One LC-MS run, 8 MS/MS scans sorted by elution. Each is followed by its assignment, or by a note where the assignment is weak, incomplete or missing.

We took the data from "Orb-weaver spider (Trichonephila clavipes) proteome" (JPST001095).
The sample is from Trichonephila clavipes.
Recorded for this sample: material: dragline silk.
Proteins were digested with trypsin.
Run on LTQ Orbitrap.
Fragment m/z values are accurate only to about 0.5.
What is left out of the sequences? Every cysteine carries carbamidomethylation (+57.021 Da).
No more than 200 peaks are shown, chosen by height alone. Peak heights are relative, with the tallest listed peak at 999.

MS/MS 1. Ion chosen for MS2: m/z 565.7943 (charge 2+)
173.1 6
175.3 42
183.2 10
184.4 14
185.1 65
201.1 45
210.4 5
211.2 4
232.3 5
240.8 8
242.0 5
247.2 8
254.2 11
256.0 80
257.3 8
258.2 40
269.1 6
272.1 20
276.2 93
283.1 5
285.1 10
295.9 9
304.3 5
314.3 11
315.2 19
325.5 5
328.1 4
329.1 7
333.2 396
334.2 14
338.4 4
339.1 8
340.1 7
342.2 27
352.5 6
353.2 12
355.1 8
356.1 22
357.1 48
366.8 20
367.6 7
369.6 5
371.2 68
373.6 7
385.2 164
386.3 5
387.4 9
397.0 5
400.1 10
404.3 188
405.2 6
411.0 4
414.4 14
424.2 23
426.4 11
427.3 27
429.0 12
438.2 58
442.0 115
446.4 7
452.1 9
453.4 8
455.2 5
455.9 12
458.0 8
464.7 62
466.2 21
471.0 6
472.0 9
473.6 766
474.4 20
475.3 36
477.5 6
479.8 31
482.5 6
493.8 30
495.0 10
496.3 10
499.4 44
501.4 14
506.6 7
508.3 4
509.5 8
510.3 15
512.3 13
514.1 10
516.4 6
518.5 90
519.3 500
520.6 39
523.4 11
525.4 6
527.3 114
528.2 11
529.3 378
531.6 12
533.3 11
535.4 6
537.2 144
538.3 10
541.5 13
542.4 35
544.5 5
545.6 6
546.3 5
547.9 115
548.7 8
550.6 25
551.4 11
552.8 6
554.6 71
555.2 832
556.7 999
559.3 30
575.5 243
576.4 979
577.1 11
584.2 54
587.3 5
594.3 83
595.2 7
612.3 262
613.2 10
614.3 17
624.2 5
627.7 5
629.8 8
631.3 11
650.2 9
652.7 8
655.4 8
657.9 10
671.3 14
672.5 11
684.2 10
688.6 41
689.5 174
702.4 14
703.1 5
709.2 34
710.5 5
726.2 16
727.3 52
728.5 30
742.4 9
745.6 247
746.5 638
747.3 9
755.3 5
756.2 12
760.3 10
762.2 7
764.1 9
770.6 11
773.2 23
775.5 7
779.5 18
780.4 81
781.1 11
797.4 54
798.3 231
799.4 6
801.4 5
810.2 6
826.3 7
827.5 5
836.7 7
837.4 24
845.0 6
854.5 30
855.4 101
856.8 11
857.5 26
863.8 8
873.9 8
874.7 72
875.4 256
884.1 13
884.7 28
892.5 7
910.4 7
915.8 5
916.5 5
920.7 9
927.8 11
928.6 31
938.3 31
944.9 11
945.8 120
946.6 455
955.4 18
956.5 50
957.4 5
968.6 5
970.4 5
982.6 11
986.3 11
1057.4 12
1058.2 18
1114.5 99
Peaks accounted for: y1 = 175.3; y2 = 276.2; y3 = 333.2; y4 = 404.3; y5 = 519.3; y6 = 576.4; y7 = 689.5; y8 = 746.5; y9 = 875.4; y9(2+) = 438.2; y10 = 946.6; y10(2+) = 473.6; b2 = 185.1; b3 = 256.0; b4 = 385.2; b5 = 442.0; b6 = 555.2; b7 = 612.3; b8 = 727.3; b9 = 798.3; b10 = 855.4; b11 = 956.5; y2-H2O = 258.2; y6-NH3 = 559.3; y9-H2O = 857.5; b5-H2O = 424.2; b6-H2O = 537.2; b7-H2O = 594.3; b9-H2O = 780.4; b10-H2O = 837.4; b11-H2O = 938.3; a4 = 357.1; a6 = 527.3; precursor-H2O(2+) = 556.7; b4 M+1 = 386.3; y4 M+1 = 405.2; b6-H2O M+1 = 538.3; b7-H2O M+1 = 595.2; b7 M+1 = 613.2; b9 M+1 = 799.4; b11 M+1 = 957.4
Call: AIAEGLGN(+0.98)AGTR
ID confidence: 0.99
Other possibilities: none found
Bond coverage: 10 of 11 | Order taken from the database: A1-I2

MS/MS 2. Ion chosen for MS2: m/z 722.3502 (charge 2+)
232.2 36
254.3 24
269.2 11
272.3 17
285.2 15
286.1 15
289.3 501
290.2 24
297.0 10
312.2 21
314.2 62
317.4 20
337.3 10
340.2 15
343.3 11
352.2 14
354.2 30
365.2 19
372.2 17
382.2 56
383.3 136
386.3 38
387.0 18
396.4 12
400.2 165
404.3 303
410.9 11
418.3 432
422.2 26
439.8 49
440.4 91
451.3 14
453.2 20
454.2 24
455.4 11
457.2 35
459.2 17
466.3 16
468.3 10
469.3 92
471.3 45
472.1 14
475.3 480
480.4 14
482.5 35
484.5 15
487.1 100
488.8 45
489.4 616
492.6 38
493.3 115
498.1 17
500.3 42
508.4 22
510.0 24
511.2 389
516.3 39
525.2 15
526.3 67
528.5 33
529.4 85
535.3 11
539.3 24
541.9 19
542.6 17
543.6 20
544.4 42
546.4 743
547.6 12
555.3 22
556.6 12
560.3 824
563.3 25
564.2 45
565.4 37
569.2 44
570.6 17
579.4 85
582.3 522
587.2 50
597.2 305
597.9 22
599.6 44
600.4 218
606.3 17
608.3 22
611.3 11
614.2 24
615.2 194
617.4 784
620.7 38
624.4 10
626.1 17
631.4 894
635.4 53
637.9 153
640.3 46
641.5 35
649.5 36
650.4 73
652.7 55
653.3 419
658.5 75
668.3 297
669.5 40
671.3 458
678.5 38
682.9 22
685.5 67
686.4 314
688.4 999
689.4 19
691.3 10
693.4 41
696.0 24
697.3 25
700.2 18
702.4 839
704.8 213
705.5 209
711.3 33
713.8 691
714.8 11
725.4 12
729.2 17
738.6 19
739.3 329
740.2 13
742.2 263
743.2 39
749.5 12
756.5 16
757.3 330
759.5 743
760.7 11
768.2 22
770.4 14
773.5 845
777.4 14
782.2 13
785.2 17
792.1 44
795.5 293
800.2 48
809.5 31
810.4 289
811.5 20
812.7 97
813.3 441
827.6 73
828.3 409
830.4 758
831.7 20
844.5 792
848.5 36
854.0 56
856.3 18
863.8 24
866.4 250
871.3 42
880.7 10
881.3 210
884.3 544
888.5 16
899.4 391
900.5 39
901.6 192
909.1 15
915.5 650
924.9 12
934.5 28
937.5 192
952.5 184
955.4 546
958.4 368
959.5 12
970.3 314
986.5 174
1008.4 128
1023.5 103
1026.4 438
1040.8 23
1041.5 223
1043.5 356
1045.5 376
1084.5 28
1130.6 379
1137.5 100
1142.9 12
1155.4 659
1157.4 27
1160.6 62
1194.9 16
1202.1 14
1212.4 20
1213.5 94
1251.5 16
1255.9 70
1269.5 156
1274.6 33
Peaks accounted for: y2 = 232.2; y3 = 289.3; y4 = 418.3; y5 = 489.4; y6 = 560.3; y7 = 631.4; y8 = 702.4; b8 = 742.2; b9 = 813.3; b10 = 884.3; b11 = 955.4; b12 = 1026.4; b13 = 1155.4; b15 = 1269.5; y4-H2O = 400.2; y12-H2O(2+) = 579.4; b9-H2O = 795.5; b10-H2O = 866.4; b11-H2O = 937.5; b12-H2O = 1008.4; b13-H2O = 1137.5; precursor-H2O(2+) = 713.8; b8 M+1 = 743.2
Call: GPGGE(+14.02)SRSAAAAEGGR
ID confidence: 0.65
Other possibilities: GPGGESR(+14.02)SAAAAEGGR (confidence 0.20); something unlisted (confidence 0.15)
Positional isomers that this scan does not fully resolve.

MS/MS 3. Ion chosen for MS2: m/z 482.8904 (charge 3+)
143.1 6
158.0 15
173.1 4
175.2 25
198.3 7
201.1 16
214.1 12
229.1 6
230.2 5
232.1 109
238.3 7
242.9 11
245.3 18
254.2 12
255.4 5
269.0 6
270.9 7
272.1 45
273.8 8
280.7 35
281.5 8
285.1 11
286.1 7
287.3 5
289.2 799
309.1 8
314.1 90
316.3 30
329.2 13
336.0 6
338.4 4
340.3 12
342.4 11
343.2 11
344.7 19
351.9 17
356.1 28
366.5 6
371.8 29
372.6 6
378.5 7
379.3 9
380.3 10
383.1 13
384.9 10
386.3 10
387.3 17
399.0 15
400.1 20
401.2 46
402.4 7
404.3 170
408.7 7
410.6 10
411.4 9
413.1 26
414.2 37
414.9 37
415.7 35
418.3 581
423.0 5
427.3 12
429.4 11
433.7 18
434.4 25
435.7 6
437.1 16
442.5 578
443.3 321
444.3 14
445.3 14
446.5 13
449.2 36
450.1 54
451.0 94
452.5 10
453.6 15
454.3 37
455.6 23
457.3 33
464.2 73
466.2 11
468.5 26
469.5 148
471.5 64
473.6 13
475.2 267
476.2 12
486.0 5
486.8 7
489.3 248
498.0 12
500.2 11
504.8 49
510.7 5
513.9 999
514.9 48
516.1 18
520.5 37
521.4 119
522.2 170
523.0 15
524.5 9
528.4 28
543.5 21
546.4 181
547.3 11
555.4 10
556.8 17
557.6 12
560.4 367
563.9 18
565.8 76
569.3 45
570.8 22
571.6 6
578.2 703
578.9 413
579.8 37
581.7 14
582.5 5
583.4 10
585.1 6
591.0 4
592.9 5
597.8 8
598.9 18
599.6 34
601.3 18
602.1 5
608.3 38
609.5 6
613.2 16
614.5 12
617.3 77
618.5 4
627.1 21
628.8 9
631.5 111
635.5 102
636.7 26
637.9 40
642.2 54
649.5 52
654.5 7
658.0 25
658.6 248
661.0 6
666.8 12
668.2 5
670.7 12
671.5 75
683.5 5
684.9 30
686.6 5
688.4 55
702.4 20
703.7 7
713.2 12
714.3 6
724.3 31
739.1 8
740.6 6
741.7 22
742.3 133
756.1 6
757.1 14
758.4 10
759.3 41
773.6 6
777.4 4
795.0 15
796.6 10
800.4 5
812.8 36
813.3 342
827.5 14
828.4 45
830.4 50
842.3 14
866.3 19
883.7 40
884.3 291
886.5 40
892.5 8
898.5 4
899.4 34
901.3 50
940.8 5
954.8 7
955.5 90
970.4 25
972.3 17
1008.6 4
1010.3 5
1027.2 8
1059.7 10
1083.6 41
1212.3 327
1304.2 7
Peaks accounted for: none
Call: none found

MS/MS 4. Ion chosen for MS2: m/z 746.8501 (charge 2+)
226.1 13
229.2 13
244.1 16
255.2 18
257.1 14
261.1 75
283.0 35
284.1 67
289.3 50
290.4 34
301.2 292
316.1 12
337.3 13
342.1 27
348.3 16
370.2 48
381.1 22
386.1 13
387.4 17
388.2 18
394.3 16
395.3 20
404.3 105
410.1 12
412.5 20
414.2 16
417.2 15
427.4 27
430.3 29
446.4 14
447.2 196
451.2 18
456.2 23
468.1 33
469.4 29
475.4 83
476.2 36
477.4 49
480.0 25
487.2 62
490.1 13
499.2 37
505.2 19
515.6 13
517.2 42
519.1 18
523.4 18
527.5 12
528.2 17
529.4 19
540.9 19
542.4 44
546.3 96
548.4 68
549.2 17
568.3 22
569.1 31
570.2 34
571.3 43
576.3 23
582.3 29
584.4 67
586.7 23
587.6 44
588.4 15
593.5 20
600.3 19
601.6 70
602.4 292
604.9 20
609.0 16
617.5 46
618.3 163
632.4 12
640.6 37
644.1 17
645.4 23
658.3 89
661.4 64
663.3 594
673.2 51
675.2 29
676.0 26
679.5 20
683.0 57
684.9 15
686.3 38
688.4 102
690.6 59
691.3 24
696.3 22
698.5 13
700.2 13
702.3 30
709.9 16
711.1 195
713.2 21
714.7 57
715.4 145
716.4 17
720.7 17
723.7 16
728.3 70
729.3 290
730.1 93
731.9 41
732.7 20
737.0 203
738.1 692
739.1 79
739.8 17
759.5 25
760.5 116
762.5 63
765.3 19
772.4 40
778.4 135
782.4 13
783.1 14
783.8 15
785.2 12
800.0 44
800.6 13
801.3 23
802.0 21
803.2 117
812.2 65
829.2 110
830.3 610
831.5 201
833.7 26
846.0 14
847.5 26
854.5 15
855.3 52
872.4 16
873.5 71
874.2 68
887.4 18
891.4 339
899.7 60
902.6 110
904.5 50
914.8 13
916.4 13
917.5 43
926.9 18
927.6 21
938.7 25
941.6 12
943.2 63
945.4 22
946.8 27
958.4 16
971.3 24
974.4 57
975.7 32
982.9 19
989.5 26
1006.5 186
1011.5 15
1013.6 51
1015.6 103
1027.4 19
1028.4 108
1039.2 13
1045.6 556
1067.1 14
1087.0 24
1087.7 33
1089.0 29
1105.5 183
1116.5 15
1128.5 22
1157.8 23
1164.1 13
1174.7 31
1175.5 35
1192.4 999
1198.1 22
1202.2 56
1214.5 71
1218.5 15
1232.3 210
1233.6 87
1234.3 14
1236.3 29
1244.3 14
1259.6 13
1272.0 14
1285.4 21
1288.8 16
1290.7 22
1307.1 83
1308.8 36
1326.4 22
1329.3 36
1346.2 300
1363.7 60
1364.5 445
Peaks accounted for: y2 = 261.1; y3 = 447.2; y4 = 576.3; y5 = 663.3; y6 = 778.4; y7 = 891.4; y8 = 1006.5; y9 = 1105.5; y10 = 1192.4; y12 = 1364.5; b3 = 301.2; b5 = 487.2; b6 = 602.4; b7 = 715.4; b8 = 830.3; b9 = 917.5; b11 = 1232.3; y7-H2O = 873.5; y10-NH3 = 1175.5; b3-NH3 = 284.1; b4-H2O = 370.2; b10-H2O = 1028.4; b11-H2O = 1214.5; precursor-H2O(2+) = 738.1; b7 M+1 = 716.4; b8 M+1 = 831.5
Call: KGN(+0.98)SVDIDSEWNK
ID confidence: 0.98
Other possibilities: none found
Bond coverage: 10 of 12 | Order taken from the database: G2-N3, N12-K13

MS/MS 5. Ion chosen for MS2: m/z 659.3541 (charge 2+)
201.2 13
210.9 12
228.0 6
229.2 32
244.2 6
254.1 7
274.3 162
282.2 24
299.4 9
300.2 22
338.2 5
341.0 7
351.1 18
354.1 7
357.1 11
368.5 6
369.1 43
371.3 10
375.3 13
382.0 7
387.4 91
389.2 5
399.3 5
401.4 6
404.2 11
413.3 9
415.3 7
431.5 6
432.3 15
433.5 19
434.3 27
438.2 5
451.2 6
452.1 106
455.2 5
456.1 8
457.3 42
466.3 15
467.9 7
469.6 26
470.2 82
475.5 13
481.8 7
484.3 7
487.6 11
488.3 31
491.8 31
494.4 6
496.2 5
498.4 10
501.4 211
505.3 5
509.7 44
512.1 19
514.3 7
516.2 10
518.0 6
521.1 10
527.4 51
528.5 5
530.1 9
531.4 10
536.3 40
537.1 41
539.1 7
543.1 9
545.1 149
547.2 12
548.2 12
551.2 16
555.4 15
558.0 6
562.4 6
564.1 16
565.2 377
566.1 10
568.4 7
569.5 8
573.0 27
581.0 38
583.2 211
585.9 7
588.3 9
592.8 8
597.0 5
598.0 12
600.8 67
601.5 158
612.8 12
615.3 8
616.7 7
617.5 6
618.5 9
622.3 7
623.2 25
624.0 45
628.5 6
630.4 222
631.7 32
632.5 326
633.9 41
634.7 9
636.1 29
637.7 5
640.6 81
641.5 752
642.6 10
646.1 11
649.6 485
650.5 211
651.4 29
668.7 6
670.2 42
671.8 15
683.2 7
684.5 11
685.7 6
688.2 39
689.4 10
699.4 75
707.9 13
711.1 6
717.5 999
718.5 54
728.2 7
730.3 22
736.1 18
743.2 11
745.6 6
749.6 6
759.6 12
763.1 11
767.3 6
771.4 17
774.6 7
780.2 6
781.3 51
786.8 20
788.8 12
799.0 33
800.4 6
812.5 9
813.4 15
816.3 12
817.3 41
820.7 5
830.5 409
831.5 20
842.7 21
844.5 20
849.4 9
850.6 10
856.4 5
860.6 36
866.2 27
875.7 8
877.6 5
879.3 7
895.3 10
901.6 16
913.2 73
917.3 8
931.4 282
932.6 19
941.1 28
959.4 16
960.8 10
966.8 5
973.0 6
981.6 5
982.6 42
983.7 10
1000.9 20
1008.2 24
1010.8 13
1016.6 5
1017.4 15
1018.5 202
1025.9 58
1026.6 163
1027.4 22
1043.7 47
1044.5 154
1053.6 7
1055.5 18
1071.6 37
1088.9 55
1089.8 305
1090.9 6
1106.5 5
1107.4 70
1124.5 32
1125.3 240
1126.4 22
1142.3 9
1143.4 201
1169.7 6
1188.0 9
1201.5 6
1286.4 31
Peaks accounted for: y2 = 274.3; y4 = 501.4; y5 = 630.4; y6 = 717.5; y7 = 830.5; y9 = 1018.5; y10 = 1089.8; b2 = 229.2; b3 = 300.2; b5 = 488.3; b6 = 601.5; b8 = 817.3; b10 = 1044.5; y6-H2O = 699.4; y10-H2O = 1071.6; b3-H2O = 282.2; b4-H2O = 369.1; b5-H2O = 470.2; b6-H2O = 583.2; b10-H2O = 1026.6; y3 or b4 = 387.4; b9 or y8 = 931.4; y6 M+1 = 718.5; y7 M+1 = 831.5; y10 M+1 = 1090.9
Call: Q(+0.98)VASTLSENLVR
ID confidence: 0.99
Other possibilities: none found
Bond coverage: 7 of 11 | Order taken from the database: Q1-V2, S4-T5, N9-L10, V11-R12

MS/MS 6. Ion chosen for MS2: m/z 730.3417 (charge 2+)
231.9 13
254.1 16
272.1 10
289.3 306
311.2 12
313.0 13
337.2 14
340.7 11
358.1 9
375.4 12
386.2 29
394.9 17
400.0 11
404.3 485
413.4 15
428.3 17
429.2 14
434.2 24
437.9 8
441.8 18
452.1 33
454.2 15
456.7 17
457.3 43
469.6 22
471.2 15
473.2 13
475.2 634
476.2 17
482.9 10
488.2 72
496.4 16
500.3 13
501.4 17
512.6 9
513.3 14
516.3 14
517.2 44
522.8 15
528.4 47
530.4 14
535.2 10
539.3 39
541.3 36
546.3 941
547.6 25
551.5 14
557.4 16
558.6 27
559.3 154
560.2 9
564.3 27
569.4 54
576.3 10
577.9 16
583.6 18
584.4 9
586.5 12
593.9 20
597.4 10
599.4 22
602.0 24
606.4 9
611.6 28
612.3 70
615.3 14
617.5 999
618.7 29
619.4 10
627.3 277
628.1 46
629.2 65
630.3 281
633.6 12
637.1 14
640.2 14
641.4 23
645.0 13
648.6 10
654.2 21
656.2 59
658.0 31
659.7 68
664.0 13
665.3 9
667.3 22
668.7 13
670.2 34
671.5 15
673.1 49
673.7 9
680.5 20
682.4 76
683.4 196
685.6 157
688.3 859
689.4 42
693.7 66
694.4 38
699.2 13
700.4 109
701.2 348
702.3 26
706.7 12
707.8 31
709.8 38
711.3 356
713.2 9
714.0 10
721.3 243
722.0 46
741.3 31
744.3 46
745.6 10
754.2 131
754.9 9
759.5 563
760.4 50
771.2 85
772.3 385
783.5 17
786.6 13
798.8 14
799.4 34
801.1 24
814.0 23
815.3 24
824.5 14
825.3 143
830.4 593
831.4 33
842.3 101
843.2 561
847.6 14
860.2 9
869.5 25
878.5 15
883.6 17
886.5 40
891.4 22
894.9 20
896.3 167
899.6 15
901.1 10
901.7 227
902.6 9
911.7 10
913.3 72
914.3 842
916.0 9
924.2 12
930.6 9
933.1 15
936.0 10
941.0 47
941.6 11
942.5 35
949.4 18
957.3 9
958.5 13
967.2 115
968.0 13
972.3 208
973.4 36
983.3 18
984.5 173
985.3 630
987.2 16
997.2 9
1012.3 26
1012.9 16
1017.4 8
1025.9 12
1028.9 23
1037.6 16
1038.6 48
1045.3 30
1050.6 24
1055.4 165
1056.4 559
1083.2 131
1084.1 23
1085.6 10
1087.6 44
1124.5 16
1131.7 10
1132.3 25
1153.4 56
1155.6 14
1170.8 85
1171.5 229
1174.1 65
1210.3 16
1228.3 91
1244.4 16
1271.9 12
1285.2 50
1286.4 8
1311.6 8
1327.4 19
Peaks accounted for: y3 = 289.3; y4 = 404.3; y5 = 475.2; y6 = 546.3; y7 = 617.5; y8 = 688.3; y9 = 759.5; y10 = 830.4; y18(2+) = 701.2; b10 = 700.4; b11 = 771.2; b12 = 842.3; b13 = 913.3; b14 = 984.5; b15 = 1055.4; b16 = 1170.8; y4-H2O = 386.2; y5-H2O = 457.3; y6-H2O = 528.4; y7-H2O = 599.4; y9-H2O = 741.3; y11-H2O = 869.5; b9-NH3 = 612.3; b10-H2O = 682.4; b10-NH3 = 683.4; b15-NH3 = 1038.6; y5 M+1 = 476.2; y8 M+1 = 689.4; y9 M+1 = 760.4; y10 M+1 = 831.4
Call: GGSGGQGAGAAAAAADGGR at M+1
ID confidence: 0.95
Other possibilities: none found
Bond coverage: 9 of 18 | Order taken from the database: G2-G9, G17-R19

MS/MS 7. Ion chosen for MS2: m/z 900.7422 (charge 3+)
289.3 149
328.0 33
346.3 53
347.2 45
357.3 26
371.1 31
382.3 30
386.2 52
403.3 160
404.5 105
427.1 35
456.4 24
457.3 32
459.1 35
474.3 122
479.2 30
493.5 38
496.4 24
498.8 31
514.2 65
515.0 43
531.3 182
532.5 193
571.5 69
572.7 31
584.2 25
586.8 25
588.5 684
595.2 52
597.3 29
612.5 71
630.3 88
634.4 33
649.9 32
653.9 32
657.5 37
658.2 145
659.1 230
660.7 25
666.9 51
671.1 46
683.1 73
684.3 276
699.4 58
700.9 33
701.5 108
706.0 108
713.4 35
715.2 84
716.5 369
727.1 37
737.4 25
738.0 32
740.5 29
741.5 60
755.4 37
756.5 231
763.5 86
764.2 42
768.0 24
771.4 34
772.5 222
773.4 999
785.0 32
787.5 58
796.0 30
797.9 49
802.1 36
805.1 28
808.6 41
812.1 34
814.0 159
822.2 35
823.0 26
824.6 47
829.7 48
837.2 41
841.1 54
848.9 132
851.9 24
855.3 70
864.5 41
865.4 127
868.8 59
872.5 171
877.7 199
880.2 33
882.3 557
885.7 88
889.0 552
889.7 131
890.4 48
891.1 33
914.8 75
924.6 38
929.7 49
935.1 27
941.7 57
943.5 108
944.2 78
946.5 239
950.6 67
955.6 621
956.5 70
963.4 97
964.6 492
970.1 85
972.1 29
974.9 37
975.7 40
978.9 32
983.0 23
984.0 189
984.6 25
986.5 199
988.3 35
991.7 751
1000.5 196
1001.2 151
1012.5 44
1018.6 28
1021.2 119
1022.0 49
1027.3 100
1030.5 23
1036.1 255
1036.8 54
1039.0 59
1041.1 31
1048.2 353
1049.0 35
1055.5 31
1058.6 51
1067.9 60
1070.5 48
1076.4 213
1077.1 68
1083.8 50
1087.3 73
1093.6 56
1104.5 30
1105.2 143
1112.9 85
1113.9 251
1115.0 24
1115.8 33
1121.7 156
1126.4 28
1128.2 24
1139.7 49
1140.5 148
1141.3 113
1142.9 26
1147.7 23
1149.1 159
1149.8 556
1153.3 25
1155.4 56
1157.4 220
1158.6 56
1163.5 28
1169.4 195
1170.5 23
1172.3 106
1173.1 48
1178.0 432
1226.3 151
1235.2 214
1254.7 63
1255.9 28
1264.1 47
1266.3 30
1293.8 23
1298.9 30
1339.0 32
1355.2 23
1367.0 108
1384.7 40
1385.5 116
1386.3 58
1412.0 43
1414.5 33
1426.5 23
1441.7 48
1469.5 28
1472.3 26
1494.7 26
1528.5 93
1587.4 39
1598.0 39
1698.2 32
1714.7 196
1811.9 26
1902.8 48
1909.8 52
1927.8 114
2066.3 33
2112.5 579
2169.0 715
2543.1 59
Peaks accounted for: y3 = 346.3; y4 = 403.3; y5 = 474.3; y6 = 531.3; y7 = 588.5; y9 = 716.5; y10 = 773.4; y13 = 986.5; y18(2+) = 658.2; y19(2+) = 715.2; y20(2+) = 772.5; y24(2+) = 943.5; y25(2+) = 972.1; y26(2+) = 1000.5; y27(2+) = 1036.1; y29(2+) = 1121.7; y30(2+) = 1172.3; b4 = 459.1; b6 = 630.3; b7 = 701.5; b13 = 1157.4; b15 = 1385.5; b20 = 1714.7; b23 = 1927.8; b23(2+) = 964.6; b28(2+) = 1113.9; b29(2+) = 1149.8; b30(2+) = 1178.0; b31(2+) = 1235.2; y19-H2O(2+) = 706.0; y20-H2O(2+) = 763.5; y26-H2O(2+) = 991.7; b7-NH3 = 684.3; b21-H2O(2+) = 877.7; b23-H2O(2+) = 955.6; b24-H2O(2+) = 984.0; b26-H2O(2+) = 1048.2; b28-H2O(2+) = 1105.2; b31-H2O(2+) = 1226.3; y11 or b10 = 872.5; y25-NH3(2+) or y25-H2O(2+) = 963.4; b12-NH3 or y27-H2O(2+) = 1027.3; b13-NH3 or b29-H2O(2+) = 1140.5; b13 M+1 = 1158.6; b15 M+1 = 1386.3
Call: GWNTGNAGGGN(+0.98)GLDLGSGGAGGVGGAGGAGNGR
ID confidence: 0.95
Other possibilities: none found
Bond coverage: 18 of 32 | Order taken from the database: G1-N3, G5-N6, G10-L13, G16-A20, G21-V23, G25-A26, G32-R33

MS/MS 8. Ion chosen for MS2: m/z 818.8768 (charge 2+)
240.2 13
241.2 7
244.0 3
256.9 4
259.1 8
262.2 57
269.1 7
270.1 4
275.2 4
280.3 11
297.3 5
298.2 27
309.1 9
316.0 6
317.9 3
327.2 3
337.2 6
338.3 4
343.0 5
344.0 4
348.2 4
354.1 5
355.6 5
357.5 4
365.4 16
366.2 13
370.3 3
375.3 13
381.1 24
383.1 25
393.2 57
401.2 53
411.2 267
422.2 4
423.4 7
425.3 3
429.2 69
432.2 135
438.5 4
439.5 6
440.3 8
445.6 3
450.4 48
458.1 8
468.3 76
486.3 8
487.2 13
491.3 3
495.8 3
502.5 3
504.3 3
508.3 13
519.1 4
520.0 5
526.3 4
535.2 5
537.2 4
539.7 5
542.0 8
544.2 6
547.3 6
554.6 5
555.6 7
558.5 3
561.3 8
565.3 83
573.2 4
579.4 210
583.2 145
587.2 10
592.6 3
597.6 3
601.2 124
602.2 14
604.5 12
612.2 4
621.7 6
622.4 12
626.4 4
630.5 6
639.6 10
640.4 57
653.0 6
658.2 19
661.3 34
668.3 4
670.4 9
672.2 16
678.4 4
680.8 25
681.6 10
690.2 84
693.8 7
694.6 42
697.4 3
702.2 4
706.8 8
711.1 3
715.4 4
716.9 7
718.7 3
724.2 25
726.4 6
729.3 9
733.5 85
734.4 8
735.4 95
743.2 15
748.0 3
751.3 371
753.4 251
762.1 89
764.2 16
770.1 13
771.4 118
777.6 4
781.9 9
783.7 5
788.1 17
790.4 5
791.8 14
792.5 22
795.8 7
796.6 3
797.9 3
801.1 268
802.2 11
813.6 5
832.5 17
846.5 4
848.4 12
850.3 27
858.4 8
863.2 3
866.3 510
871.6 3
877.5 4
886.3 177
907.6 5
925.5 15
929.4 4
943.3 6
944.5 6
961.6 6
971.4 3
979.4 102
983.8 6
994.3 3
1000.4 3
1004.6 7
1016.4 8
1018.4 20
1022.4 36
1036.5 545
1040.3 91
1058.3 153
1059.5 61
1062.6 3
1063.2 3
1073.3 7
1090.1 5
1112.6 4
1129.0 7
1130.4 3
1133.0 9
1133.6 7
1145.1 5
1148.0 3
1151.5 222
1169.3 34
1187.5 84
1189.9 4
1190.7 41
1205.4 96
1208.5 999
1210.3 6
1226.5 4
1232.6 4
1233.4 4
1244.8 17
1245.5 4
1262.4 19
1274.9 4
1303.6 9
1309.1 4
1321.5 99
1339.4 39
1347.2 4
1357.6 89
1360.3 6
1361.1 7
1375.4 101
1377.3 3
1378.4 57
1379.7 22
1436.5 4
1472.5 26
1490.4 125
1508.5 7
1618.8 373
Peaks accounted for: y2 = 262.2; y4 = 432.2; y5 = 579.4; y7 = 751.3; y8 = 866.3; y9 = 979.4; y10 = 1036.5; y11 = 1151.5; y12 = 1208.5; y13 = 1321.5; y13(2+) = 661.3; y14(2+) = 690.2; y15(2+) = 733.5; y16(2+) = 762.1; b6 = 429.2; b8 = 601.2; b10 = 771.4; b11 = 886.3; b13 = 1058.3; b14 = 1205.4; y10-H2O = 1018.4; y14-H2O(2+) = 680.8; b5-H2O = 298.2; b6-H2O = 411.2; b7-H2O = 468.3; b8-H2O = 583.2; b10-H2O = 753.4; b13-H2O = 1040.3; b14-H2O = 1187.5; b16-H2O = 1357.6; b17-H2O = 1472.5; a6 = 401.2; b8 M+1 = 602.2; b13 M+1 = 1059.5
Call: GGGSGLGDGLDGDFGLDK
ID confidence: 0.99
Other possibilities: none found
Bond coverage: 13 of 17 | Order taken from the database: G12-D13, G15-L16, D17-K18